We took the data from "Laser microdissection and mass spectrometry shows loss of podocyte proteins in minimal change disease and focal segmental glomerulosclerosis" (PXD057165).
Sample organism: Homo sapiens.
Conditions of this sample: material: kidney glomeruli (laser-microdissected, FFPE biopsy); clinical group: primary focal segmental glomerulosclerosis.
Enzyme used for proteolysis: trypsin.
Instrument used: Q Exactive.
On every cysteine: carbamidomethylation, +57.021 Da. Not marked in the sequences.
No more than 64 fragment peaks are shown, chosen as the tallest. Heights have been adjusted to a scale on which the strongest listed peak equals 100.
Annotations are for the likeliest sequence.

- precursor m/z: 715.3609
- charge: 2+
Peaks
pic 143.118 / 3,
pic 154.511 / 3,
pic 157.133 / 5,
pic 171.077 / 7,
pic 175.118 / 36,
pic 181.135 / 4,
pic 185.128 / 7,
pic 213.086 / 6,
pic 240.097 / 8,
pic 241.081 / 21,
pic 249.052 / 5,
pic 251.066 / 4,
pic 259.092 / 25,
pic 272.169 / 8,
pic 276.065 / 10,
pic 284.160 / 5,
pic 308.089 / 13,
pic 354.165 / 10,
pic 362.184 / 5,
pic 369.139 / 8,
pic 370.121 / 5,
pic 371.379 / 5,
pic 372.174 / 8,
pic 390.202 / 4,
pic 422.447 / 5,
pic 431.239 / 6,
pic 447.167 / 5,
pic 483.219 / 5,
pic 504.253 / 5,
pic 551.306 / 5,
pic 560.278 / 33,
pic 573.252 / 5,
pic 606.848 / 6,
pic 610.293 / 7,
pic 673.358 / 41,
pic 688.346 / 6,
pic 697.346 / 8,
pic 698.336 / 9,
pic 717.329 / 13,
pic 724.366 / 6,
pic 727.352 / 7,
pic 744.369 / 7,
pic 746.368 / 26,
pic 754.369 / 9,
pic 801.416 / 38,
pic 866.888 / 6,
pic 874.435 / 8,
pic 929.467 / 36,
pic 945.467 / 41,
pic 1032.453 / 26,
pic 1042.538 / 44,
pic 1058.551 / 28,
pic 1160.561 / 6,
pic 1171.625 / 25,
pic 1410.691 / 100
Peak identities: y3 +NEK (390.202); y6 +AK(+27.99)E (746.368); y7 +Q (874.435); y8 +A (945.467); y9 +L (1058.551); y10 +I (1171.625); b2 +EE (259.092); b3 +I (372.174); b2-H2O (241.081); b3-H2O (354.165)
Candidate peptides:
* EEILAQAK(+27.99)ENEK (confidence 85%)
* EEILAQAKENEK(+27.99) (confidence 5%)
Chemical formula: C60H100N16O24
Monoisotopic mass: 1428.7096 Da
Bonds covered: 6 of 11
From protein: Myosin-9 (MYH9, P35579)
Organism: Homo sapiens
Precursor neutral mass: 1428.707 Da